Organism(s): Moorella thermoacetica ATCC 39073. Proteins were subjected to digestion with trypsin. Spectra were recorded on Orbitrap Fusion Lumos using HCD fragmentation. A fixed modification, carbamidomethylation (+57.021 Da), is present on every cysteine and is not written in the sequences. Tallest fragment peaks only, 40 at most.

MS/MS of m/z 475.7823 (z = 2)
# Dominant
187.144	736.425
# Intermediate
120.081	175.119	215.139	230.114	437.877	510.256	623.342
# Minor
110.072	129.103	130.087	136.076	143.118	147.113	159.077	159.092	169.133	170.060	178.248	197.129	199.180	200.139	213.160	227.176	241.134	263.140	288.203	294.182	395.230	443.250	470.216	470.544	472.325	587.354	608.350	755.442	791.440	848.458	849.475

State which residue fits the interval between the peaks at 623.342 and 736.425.
The gap equals 113.083 and corresponds to leucine or isoleucine (L/I), which has a residue mass of 113.084.

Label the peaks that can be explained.
147.113 y1 | 294.182 y2 | 395.230 y3 | 510.256 y4 | 623.342 y5 | 736.425 y6 | 215.139 b2 | 129.103 y1-H2O | 130.087 y1-NH3 | 197.129 b2-H2O | 187.144 a2 | 199.180 int IL-CO | 227.176 int IL | 443.250 int LIDT | 120.081 imm F

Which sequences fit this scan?
TILIDTFK
Confidence in the match: 99%
Other candidates: -
Probably co-isolated: TGGFDALLR, charge 2, m/z 475.26; its peaks: 159.077 b2 | 175.119 y1 | 288.203 y2 | 472.325 y4 | 587.354 y5 | 791.440 y7 | 848.458 y8